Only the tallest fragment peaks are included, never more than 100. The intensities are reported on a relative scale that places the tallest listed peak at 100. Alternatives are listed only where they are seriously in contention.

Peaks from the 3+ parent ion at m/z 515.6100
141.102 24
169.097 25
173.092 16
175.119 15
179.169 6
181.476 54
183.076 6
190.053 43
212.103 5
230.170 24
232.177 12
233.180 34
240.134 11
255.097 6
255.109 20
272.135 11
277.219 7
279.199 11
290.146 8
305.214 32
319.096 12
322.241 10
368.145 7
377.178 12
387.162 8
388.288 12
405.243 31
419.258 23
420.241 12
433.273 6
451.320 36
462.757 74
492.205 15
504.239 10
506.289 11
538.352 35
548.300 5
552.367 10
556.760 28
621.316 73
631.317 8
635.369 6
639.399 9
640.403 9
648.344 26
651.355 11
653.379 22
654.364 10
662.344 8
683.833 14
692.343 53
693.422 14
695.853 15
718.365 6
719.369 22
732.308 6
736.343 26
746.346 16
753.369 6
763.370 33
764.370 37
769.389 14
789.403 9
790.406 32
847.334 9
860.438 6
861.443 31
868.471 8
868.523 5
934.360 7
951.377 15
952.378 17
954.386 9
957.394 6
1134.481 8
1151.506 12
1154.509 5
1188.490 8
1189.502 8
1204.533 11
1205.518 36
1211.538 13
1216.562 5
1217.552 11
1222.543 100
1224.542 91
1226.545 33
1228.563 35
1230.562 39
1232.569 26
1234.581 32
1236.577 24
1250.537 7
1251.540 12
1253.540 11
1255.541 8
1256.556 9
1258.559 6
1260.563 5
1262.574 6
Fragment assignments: y1 = 451.320, y2 = 538.352, y3 = 653.379, y4^2 = 405.243, y5^2 = 462.757, b1 = 419.258, b2 = 506.289, b3 = 621.316, b4 = 736.343, b6^2 = 504.239, y3-18 = 635.369, tag ion = 305.214
Best hit: [TMTpro]-NSDDRDSK[TMTpro], 0.99
Chemical formula: C50[13C]14H107N15[15N]4O24
Calculated mass: 1543.8087 Da
Intensity explained: 20%
Bonds covered: 7 of 7
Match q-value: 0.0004
Observed mass: 1543.808 Da
Order not fixed by the main ion series: none

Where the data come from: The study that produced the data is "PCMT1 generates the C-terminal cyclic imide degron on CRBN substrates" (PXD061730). Organisms in this study: Homo sapiens and Mus musculus. Conditions of this sample: run type: fraction series; material: hippocampus; tmt channels: wild type and Crbn knockout mice (4 each); fraction: 7. The proteins had been digested by trypsin. Spectra from Orbitrap Eclipse, fragmentation method HCD.